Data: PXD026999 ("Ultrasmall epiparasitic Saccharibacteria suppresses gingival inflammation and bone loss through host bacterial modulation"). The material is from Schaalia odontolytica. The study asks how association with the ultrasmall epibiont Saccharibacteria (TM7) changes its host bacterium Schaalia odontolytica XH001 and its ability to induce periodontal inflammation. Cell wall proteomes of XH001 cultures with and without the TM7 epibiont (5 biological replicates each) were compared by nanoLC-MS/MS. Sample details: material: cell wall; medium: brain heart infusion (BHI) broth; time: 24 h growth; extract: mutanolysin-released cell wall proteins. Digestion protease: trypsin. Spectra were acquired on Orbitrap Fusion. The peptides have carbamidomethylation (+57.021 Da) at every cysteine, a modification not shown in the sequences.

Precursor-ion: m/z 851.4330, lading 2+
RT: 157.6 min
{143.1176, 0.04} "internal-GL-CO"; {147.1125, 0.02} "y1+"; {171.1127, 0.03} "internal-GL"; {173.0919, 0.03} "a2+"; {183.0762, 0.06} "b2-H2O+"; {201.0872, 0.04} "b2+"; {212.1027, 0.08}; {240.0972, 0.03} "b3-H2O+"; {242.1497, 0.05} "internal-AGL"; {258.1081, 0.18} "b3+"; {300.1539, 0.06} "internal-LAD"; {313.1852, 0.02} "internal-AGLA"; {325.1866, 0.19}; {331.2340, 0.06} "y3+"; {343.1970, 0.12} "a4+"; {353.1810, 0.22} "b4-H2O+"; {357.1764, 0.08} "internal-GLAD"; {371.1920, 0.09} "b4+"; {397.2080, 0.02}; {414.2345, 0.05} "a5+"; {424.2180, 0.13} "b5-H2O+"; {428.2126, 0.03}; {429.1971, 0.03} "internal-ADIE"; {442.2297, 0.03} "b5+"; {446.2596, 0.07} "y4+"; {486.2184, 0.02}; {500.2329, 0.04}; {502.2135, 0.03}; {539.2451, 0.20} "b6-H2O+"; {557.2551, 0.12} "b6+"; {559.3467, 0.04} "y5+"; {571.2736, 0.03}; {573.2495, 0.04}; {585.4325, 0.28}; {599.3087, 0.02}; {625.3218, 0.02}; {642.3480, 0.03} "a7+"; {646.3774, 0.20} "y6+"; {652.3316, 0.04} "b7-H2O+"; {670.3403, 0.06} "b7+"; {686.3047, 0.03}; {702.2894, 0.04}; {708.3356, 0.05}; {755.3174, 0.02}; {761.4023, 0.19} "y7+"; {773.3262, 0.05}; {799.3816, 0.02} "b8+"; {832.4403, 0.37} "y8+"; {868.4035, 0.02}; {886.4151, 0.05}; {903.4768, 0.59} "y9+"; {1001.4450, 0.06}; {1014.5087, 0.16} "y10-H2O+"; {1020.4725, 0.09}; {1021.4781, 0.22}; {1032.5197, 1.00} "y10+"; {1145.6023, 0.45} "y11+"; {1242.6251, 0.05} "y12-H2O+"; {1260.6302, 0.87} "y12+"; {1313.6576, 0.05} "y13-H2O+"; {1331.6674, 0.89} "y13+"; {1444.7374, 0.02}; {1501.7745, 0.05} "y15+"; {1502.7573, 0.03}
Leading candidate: EAGLADIEAADSLDALK (0.99)
Mods: none
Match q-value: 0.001
Protein: Phenylalanine--tRNA ligase alpha subunit (pheS, A0A857AAV6)
Residues: 21-37
Protein's organism: Schaalia odontolytica
Measured neutral mass: 1700.851 Da
Stretches of unproven order: E1-A2, A15-L16